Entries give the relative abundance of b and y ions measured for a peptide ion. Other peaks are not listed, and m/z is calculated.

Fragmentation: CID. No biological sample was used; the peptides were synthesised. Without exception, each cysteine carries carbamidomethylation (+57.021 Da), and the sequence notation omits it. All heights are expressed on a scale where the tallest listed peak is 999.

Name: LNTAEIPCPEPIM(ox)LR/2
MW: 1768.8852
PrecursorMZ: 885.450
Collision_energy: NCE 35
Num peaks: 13
529.2617 50 b(5)
564.7806 30 y(9)^2
621.3227 20 y(10)^2
642.3457 140 b(6)
645.3752 70 y(5)
771.8864 20 y(13)^2
871.4706 80 y(7)
899.4291 20 b(8)
1031.5012 20 y(8)
1125.5245 30 b(10)
1128.5540 999 y(9)
1241.6381 80 y(10)
1370.6807 20 y(11)

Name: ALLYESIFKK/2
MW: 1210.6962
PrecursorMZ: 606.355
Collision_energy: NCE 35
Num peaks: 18
185.1284 80 b(2)
275.2078 30 y(2)
298.2125 130 b(3)
422.2762 70 y(3)
457.7527 90 y(7)^2
461.2758 20 b(4)
514.2947 999 y(8)^2
535.3602 40 y(4)
570.8368 170 y(9)^2
590.3184 30 b(5)
622.3923 220 y(5)
677.3505 20 b(6)
751.4349 350 y(6)
790.4345 40 b(7)
914.4982 689 y(7)
937.5029 30 b(8)
1027.5823 360 y(8)
1065.5979 20 b(9)

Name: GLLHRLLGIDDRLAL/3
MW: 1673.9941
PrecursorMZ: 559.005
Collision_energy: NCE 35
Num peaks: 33
171.1128 30 b(2)
211.1315 20 b(4)^2
284.1969 20 b(3)
289.1821 50 b(5)^2
345.7241 210 b(6)^2
351.6927 10 y(6)^2
402.2661 509 b(7)^2
408.2347 30 y(7)^2
421.2558 50 b(4)
430.7769 250 b(8)^2
436.7455 10 y(8)^2
472.3242 80 y(4)
487.3189 240 b(9)^2
493.2875 30 y(9)^2
544.8324 230 b(10)^2
549.8295 20 y(10)^2
577.3569 50 b(5)
587.3511 210 y(5)
602.3458 40 b(11)^2
627.8801 220 y(11)^2
680.3964 40 b(12)^2
690.4410 90 b(6)
696.4095 799 y(12)^2
702.3781 360 y(6)
736.9384 60 b(13)^2
752.9515 999 y(13)^2
772.4570 260 b(14)^2
803.5250 40 b(7)
815.4622 70 y(7)
860.5465 50 b(8)
872.4836 460 y(8)
985.5677 60 y(9)
1098.6517 10 y(10)

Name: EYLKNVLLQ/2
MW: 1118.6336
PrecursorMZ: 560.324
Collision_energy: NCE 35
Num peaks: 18
260.1605 999 y(2)
293.1132 88 b(2)
373.2445 421 y(3)
374.2054 70 b(6)^2
406.1973 88 b(3)
414.2711 70 y(7)^2
430.7475 35 b(7)^2
472.3130 70 y(4)
487.2895 105 b(8)^2
495.8028 53 y(8)^2
534.2922 88 b(4)
586.3559 175 y(5)
648.3351 18 b(5)
714.4509 350 y(6)
747.4036 193 b(6)
827.5349 228 y(7)
860.4876 473 b(7)
973.5717 894 b(8)

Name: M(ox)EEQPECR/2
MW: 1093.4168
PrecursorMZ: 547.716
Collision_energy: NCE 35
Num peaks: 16
175.1190 40 y(1)
277.0853 170 b(2)
281.1261 10 y(4)^2
335.1496 100 y(2)
345.1554 10 y(5)^2
406.1279 240 b(3)
409.6767 50 y(6)^2
464.1922 30 y(3)
474.1980 20 y(7)^2
534.1865 480 b(4)
561.2449 999 y(4)
689.3035 320 y(5)
760.2818 40 b(6)
818.3461 280 y(6)
920.3124 50 b(7)
947.3887 60 y(7)

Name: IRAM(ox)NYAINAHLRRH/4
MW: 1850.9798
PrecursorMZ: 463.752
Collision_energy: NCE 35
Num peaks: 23
135.5999 20 b(2)^2
270.1924 10 b(2)
301.6576 30 b(5)^2
339.5335 110 y(8)^3
363.2126 70 y(9)^3
383.1892 350 b(6)^2
395.2332 30 y(6)^2
417.5670 50 y(10)^3
418.7078 230 b(7)^2
452.2546 420 y(7)^2
455.5813 70 y(11)^3
475.2498 30 b(8)^2
488.2650 20 b(4)
508.7967 669 y(8)^2
528.2722 40 y(13)^3
544.3152 999 y(9)^2
566.3107 20 b(14)^3
580.3058 30 y(14)^3
602.3079 100 b(5)
625.8469 70 y(10)^2
682.8683 20 y(11)^2
765.3712 30 b(6)
836.4083 40 b(7)